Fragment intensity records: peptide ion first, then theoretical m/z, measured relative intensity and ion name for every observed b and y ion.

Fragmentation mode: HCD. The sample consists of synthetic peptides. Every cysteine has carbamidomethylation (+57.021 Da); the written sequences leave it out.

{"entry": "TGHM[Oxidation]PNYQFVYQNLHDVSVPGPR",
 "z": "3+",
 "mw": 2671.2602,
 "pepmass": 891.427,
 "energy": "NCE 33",
 "Mz": [175.119, 272.172, 296.135, 426.246, 443.171, 612.346, 711.415, 826.442, 963.501, 1076.585, 1115.556, 1318.686, 1481.750],
 "abundance": [9999, 2025, 3379, 3547, 1737, 2031, 1326, 1660, 2531, 1564, 2800, 1843, 1514],
 "ann": ["y1", "y2", "b3", "y4", "b4", "y6", "y7", "y8", "y9", "y10", "y19^2", "y12", "y13"]}

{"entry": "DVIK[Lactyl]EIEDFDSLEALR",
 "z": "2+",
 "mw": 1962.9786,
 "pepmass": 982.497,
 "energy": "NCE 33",
 "Mz": [175.119, 215.103, 288.203, 328.187, 359.240, 488.283, 528.303, 601.367, 657.345, 688.399, 770.429, 803.426, 818.907, 899.472, 950.494, 1065.521, 1194.564, 1307.648, 1436.690, 1636.807, 1749.891],
 "abundance": [3784, 5063, 1062, 2125, 3454, 1760, 2314, 944, 1703, 8119, 286, 3054, 61, 83, 6664, 6498, 9999, 9115, 8051, 3039, 259],
 "ann": ["y1", "b2", "y2", "b3", "y3", "y4", "b4", "y5", "b5", "y6", "b6", "y7", "y13^2", "b7", "y8", "y9", "y10", "y11", "y12", "y13", "y14"]}

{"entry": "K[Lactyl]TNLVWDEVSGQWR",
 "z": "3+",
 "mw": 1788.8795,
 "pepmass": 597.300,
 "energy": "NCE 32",
 "Mz": [175.119, 245.132, 265.153, 302.171, 314.687, 317.159, 361.198, 366.693, 407.727, 416.214, 431.214, 488.728, 489.257, 529.298, 529.761, 546.278, 581.767, 628.366, 633.310, 651.322, 715.352, 732.379, 795.389, 808.391, 814.446, 861.421, 929.473, 976.448, 1058.515, 1261.596],
 "abundance": [2165, 494, 35, 991, 210, 406, 857, 73, 117, 2312, 265, 189, 563, 2951, 94, 3596, 138, 2489, 9999, 42, 53, 2549, 24, 169, 859, 1433, 593, 1327, 315, 14],
 "ann": ["y1", "y3^2", "b4^2", "b2", "b5^2", "y5^2", "y2", "y6^2", "b6^2", "b3", "y7^2", "y8^2", "y3", "b4", "b8^2", "y4", "y9^2", "b5", "y5", "b11^2", "b12^2", "y6", "y13^2", "b13^2", "b6", "y7", "b7", "y8", "b8", "y10"]}